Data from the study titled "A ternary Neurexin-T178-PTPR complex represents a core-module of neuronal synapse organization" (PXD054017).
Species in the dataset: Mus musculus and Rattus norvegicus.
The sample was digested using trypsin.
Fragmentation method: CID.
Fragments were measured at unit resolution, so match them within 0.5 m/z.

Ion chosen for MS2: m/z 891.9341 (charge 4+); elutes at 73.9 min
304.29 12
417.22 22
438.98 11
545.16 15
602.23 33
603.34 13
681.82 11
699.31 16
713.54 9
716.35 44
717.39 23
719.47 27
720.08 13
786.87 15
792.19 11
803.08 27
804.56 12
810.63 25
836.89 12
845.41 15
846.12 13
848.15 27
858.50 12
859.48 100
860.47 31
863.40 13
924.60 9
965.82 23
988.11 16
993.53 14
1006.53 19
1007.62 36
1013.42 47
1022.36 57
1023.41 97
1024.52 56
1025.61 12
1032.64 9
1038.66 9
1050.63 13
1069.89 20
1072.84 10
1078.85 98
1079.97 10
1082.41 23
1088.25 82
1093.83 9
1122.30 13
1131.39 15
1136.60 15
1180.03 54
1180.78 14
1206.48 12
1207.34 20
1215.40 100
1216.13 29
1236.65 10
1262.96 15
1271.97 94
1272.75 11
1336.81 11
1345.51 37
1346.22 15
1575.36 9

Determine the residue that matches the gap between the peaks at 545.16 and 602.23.
A gap of 57.07 fits glycine (G), residue mass 57.02.

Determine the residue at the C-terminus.
R, arginine.

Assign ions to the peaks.
304.29 = y_2+ +ER; 417.22 = y_3+ +I; 545.16 = y_4+ +Q; 602.23 = y_5+ +G; 716.35 = y_6+ +N; 438.98 = y_7++ +C[Carbamidomethyl]; 1023.41 = y_8+ +F; 1136.60 = y_9+ +L; 924.60 = y_16++; 792.19 = b_7+; 863.40 = b_8+ +A; 803.08 = b_15++; 859.48 = b_16++ +L; 965.82 = b_18++ +PD; 1022.36 = b_19++ +L; 1078.85 = b_20++ +I; 1122.30 = b_21++ +S; 1180.03 = b_22++ +D; 1215.40 = b_23++ +A; 1271.97 = b_24++ +L; 1345.51 = b_25++ +F; 699.31 = y_6-NH3+; 845.41 = b_8-H2O+; 603.34 = y_5+ isotope; 717.39 = y_6+ isotope; 1024.52 = y_8+ isotope

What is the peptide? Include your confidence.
{"EGFQGC[Carbamidomethyl]LASVDLNGRLPDLISDALFC[Carbamidomethyl]NGQIER": "99%"}